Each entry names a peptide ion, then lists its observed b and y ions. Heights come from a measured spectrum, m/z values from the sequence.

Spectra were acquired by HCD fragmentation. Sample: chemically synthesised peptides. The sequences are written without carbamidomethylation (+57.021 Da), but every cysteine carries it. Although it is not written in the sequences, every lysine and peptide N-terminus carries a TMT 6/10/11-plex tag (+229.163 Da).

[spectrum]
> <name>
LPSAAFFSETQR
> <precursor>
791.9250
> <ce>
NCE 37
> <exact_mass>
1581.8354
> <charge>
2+
> 175.119 / 300 (y1)
> 303.178 / 50 (y2)
> 343.254 / 980 (b1)
> 404.225 / 180 (y3)
> 440.307 / 20 (b2)
> 527.339 / 40 (b3)
> 533.268 / 30 (y4)
> 598.376 / 90 (b4)
> 620.300 / 60 (y5)
> 620.801 / 10 (y11(2+))
> 669.413 / 180 (b5)
> 767.368 / 80 (y6)
> 816.482 / 150 (b6)
> 914.437 / 90 (y7)
> 963.550 / 70 (b7)
> 985.474 / 90 (y8)
> 1050.582 / 40 (b8)
> 1056.511 / 70 (y9)
> 1143.543 / 80 (y10)
> 1179.625 / 40 (b9)
> 1240.596 / 1000 (y11)

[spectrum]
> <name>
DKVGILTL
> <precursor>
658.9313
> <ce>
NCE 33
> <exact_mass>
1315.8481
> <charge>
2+
> 132.102 / 10 (y1)
> 233.150 / 120 (y2)
> 345.197 / 110 (b1)
> 346.234 / 20 (y3)
> 429.776 / 170 (b4(2+))
> 486.318 / 730 (b5(2+))
> 542.860 / 1000 (b6(2+))
> 593.384 / 570 (b7(2+))
> 702.455 / 10 (b2)
> 801.523 / 10 (b3)
> 858.545 / 20 (b4)
> 971.629 / 30 (b5)
> 972.665 / 40 (y7)
> 1084.713 / 20 (b6)

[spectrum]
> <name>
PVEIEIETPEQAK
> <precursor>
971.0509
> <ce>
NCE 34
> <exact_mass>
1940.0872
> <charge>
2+
> 376.276 / 529 (y1)
> 426.291 / 412 (b2)
> 447.313 / 353 (y2)
> 555.334 / 941 (b3)
> 575.371 / 294 (y3)
> 668.418 / 471 (b4)
> 797.461 / 824 (b5)
> 801.467 / 1000 (y5)
> 902.514 / 412 (y6)
> 910.545 / 412 (b6)
> 1031.557 / 353 (y7)
> 1039.587 / 471 (b7)
> 1140.635 / 353 (b8)
> 1144.641 / 235 (y8)
> 1273.684 / 177 (y9)
> 1366.730 / 59 (b10)
> 1386.768 / 118 (y10)
> 1515.810 / 59 (y11)

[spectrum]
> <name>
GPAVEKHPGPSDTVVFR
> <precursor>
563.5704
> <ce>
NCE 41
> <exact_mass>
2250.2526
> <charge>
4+
> 175.119 / 200 (y1)
> 287.192 / 120 (b1)
> 322.187 / 60 (y2)
> 384.244 / 40 (b2)
> 393.241 / 70 (b7(3+))
> 421.256 / 120 (y3)
> 444.599 / 60 (b9(3+))
> 455.282 / 210 (b3)
> 460.745 / 120 (y8(2+))
> 489.256 / 20 (y9(2+))
> 520.324 / 170 (y4)
> 520.829 / 1000 (b6(2+))
> 537.783 / 60 (y10(2+))
> 544.303 / 70 (b12(3+))
> 554.350 / 160 (b4)
> 577.986 / 20 (b13(3+))
> 589.358 / 620 (b7(2+))
> 621.372 / 320 (y5)
> 666.395 / 40 (b9(2+))
> 683.393 / 160 (b5)
> 736.399 / 160 (y6)
> 815.951 / 10 (b12(2+))
> 823.431 / 270 (y7)
> 920.484 / 230 (y8)
> 977.505 / 320 (y9)
> 1074.558 / 120 (y10)

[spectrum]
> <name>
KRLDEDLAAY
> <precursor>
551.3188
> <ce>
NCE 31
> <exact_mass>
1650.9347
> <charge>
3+
> 182.081 / 330 (y1)
> 253.118 / 110 (y2)
> 486.324 / 70 (b4(2+))
> 550.845 / 40 (b5(2+))
> 608.359 / 550 (b6(2+))
> 664.901 / 470 (b7(2+))
> 700.419 / 1000 (b8(2+))
> 735.938 / 470 (b9(2+))

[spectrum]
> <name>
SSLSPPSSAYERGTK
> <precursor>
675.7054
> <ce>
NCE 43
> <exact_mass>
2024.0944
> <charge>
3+
> 317.202 / 360 (b1)
> 345.727 / 150 (y4(2+))
> 376.276 / 210 (y1)
> 404.234 / 670 (b2)
> 410.248 / 20 (y5(2+))
> 477.323 / 110 (y2)
> 491.780 / 20 (y6(2+))
> 517.318 / 560 (b3)
> 527.298 / 30 (y7(2+))
> 534.345 / 420 (y3)
> 570.814 / 20 (y8(2+))
> 604.350 / 1000 (b4)
> 614.330 / 30 (y9(2+))
> 662.857 / 180 (y10(2+))
> 690.446 / 40 (y4)
> 711.383 / 430 (y11(2+))
> 746.386 / 40 (b12(2+))
> 754.899 / 130 (y12(2+))
> 811.441 / 20 (y13(2+))
> 819.489 / 20 (y5)
> 825.420 / 20 (b14(2+))
> 854.957 / 30 (y14(2+))
> 885.488 / 20 (b7)
> 972.520 / 30 (b8)
> 982.552 / 20 (y6)
> 1043.557 / 40 (b9)
> 1053.589 / 20 (y7)
> 1140.621 / 10 (y8)
> 1227.653 / 30 (y9)
> 1324.706 / 100 (y10)
> 1421.759 / 100 (y11)
> 1508.791 / 20 (y12)

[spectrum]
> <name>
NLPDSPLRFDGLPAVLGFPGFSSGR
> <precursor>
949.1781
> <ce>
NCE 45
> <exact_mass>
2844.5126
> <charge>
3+
> 175.119 / 220 (y1)
> 232.140 / 60 (y2)
> 319.172 / 80 (y3)
> 344.213 / 1000 (b1)
> 406.204 / 100 (y4)
> 457.297 / 400 (b2)
> 553.273 / 40 (y5)
> 554.350 / 20 (b3)
> 561.827 / 20 (b8(2+))
> 610.294 / 70 (y6)
> 669.377 / 430 (b4)
> 692.875 / 100 (b10(2+))
> 707.347 / 300 (y7)
> 721.385 / 70 (b11(2+))
> 756.409 / 260 (b5)
> 777.927 / 90 (b12(2+))
> 826.454 / 70 (b13(2+))
> 853.462 / 30 (b6)
> 854.416 / 50 (y8)
> 861.972 / 80 (b14(2+))
> 911.437 / 190 (y9)
> 940.494 / 20 (y18(2+))
> 966.546 / 40 (b7)
> 996.559 / 30 (b17(2+))
> 1024.521 / 130 (y10)
> 1089.079 / 40 (y21(2+))
> 1123.589 / 40 (y11)
> 1194.627 / 80 (y12)
> 1291.679 / 230 (y13)
> 1384.742 / 20 (b10)
> 1404.763 / 20 (y14)
> 1441.764 / 20 (b11)
> 1461.785 / 130 (y15)
> 1576.812 / 20 (y16)

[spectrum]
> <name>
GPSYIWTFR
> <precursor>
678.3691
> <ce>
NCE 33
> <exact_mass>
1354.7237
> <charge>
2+
> 175.119 / 1000 (y1)
> 287.192 / 650 (b1)
> 305.161 / 470 (y4(2+))
> 322.187 / 160 (y2)
> 384.244 / 20 (b2)
> 423.235 / 100 (y3)
> 471.276 / 90 (b3)
> 535.277 / 20 (y8(2+))
> 609.314 / 120 (y4)
> 634.340 / 520 (b4)
> 722.398 / 90 (y5)
> 747.424 / 770 (b5)
> 885.462 / 40 (y6)
> 933.503 / 260 (b6)
> 972.494 / 30 (y7)
> 1034.551 / 220 (b7)
> 1069.547 / 240 (y8)
> 1181.619 / 100 (b8)

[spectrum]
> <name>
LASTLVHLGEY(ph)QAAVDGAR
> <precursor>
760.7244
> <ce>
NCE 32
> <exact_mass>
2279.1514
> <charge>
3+
> 175.119 / 150 (y1)
> 303.178 / 540 (y3)
> 343.254 / 80 (b1)
> 418.204 / 90 (y4)
> 476.295 / 1000 (b7(2+))
> 501.323 / 30 (b3)
> 517.273 / 70 (y5)
> 532.837 / 360 (b8(2+))
> 561.348 / 150 (b9(2+))
> 588.310 / 110 (y6)
> 602.371 / 150 (b4)
> 625.869 / 160 (b10(2+))
> 659.347 / 120 (y7)
> 665.295 / 120 (y12(2+))
> 715.455 / 460 (b5)
> 733.825 / 390 (y13(2+))
> 747.384 / 130 (b11(2+))
> 787.406 / 100 (y8)
> 811.413 / 180 (b12(2+))
> 814.524 / 980 (b6)
> 846.932 / 130 (b13(2+))
> 882.450 / 130 (b14(2+))
> 951.582 / 120 (b7)
> 989.498 / 170 (b16(2+))
> 1030.435 / 110 (y9)
> 1159.478 / 50 (y10)
> 1216.499 / 590 (y11)
> 1329.583 / 200 (y12)
> 1466.642 / 40 (y13)

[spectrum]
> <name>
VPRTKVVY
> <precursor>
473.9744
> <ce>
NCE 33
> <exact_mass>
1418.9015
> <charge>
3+
> 182.081 / 500 (y1)
> 281.150 / 350 (y2)
> 291.700 / 400 (b3(2+))
> 329.239 / 825 (b1)
> 342.224 / 100 (b4(2+))
> 520.853 / 75 (b5(2+))
> 546.342 / 1000 (y7(2+))
> 570.387 / 75 (b6(2+))
> 619.921 / 50 (b7(2+))
> 737.476 / 75 (y4)
> 838.524 / 150 (y5)
> 1091.677 / 50 (y7)

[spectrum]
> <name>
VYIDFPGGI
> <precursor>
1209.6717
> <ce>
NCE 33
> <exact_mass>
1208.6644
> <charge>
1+
> 329.239 / 250 (b1)
> 343.198 / 120 (y4)
> 490.266 / 30 (y5)
> 492.302 / 330 (b2)
> 605.386 / 160 (b3)
> 720.413 / 1000 (b4)
> 867.481 / 260 (b5)
> 964.534 / 20 (b6)
> 1021.556 / 20 (b7)
> 1078.577 / 20 (b8)

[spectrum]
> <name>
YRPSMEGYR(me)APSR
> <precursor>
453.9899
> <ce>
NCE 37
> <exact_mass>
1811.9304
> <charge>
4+
> 175.119 / 1000 (y1)
> 180.106 / 140 (y3(2+))
> 255.145 / 60 (y6(3+))
> 262.151 / 180 (y2)
> 275.171 / 260 (b2(2+))
> 359.204 / 790 (y3)
> 367.213 / 140 (b4(2+))
> 393.234 / 390 (b1)
> 410.725 / 490 (y7(2+))
> 422.208 / 60 (y11(3+))
> 430.241 / 770 (y4)
> 432.734 / 70 (b5(2+))
> 461.906 / 150 (b9(3+))
> 475.246 / 350 (y8(2+))
> 497.255 / 250 (b6(2+))
> 525.766 / 420 (b7(2+))
> 540.766 / 260 (y9(2+))
> 546.947 / 60 (b12(3+))
> 549.335 / 60 (b2)
> 584.282 / 420 (y10(2+))
> 607.297 / 190 (b8(2+))
> 632.809 / 550 (y11(2+))

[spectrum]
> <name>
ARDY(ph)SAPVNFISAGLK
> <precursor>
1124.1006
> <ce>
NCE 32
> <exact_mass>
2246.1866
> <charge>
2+
> 301.207 / 60 (b1)
> 376.276 / 1000 (y1)
> 457.308 / 170 (b2)
> 489.360 / 250 (y2)
> 546.381 / 630 (y3)
> 572.335 / 320 (b3)
> 617.418 / 310 (y4)
> 642.303 / 110 (b9(2+))
> 704.450 / 720 (y5)
> 715.837 / 120 (b10(2+))
> 772.379 / 60 (b11(2+))
> 817.534 / 200 (y6)
> 879.924 / 130 (b14(2+))
> 902.397 / 70 (b5)
> 936.466 / 70 (b15(2+))
> 964.603 / 120 (y7)
> 973.434 / 340 (b6)
> 974.001 / 140 (y15(2+))
> 1078.646 / 200 (y8)
> 1169.555 / 140 (b8)
> 1274.767 / 200 (y10)
> 1283.598 / 110 (b9)
> 1345.804 / 30 (y11)
> 1430.667 / 90 (b10)
> 1432.836 / 50 (y12)
> 1543.751 / 190 (b11)
> 1675.866 / 90 (y13)
> 1701.820 / 60 (b13)
> 1758.841 / 50 (b14)
> 1871.925 / 110 (b15)